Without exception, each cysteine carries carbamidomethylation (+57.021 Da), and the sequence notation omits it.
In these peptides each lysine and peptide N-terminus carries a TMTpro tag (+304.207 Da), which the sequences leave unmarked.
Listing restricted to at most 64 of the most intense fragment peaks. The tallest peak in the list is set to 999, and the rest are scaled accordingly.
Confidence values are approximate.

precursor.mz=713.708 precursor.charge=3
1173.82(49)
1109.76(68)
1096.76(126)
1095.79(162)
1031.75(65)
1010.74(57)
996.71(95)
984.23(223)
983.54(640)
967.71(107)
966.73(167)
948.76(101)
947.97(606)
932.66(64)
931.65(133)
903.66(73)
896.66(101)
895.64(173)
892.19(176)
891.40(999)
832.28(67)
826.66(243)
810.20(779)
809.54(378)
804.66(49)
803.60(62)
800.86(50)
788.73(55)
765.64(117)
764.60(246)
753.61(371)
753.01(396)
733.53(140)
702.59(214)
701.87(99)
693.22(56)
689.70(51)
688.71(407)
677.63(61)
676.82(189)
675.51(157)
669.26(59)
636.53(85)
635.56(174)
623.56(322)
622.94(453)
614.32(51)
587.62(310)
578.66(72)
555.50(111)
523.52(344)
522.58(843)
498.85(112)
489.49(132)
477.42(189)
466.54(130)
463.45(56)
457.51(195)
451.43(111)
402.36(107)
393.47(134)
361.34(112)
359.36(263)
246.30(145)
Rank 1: GDPQTQLEAMELYLAR
Estimated probability: 99%
Chemical formula: C87[13C]7H152N22[15N]2O30S
Share of listed intensity explained: 61%
Bond coverage: 12 of 15
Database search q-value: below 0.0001
From protein: Folylpolyglutamate synthase, mitochondrial (FPGS, Q05932)
Protein positions: 70-85
Organism: Homo sapiens
Order not fixed by the main ion series: G1-D2, P3-Q4, A15-R16
Fragment matches: {"y_2": 246.30, "y_3": 359.36, "y_4": 522.58, "y_5": 635.56, "y_6": 764.60, "y_7": 895.64, "y_8": 966.73, "y_9": 1095.79, "y_11(2+)": 669.26, "y_14(2+)": 832.28, "b_2": 477.42, "b_4": 702.59, "b_5": 803.60, "b_5(2+)": 402.36, "b_6": 931.65, "b_6(2+)": 466.54, "b_8": 1173.82, "b_8(2+)": 587.62, "b_9(2+)": 622.94, "b_10(2+)": 688.71, "b_11(2+)": 753.01, "b_12(2+)": 809.54, "b_13(2+)": 891.40, "b_14(2+)": 947.97, "b_8-18(2+)": 578.66, "a_6": 903.66, "y_4 isotope": 523.52, "y_5 isotope": 636.53, "y_6 isotope": 765.64, "y_7 isotope": 896.66, "b_6 isotope": 932.66, "y_8 isotope": 967.71, "y_9 isotope": 1096.76}

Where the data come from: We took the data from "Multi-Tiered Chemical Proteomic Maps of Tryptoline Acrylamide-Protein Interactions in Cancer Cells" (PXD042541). Source species: Homo sapiens. Sample conditions: strain: Ramos; material: cells. The enzyme used for digestion was trypsin. MS/MS fragmentation: CID. The fragment scans are low resolution (about ±0.5 m/z).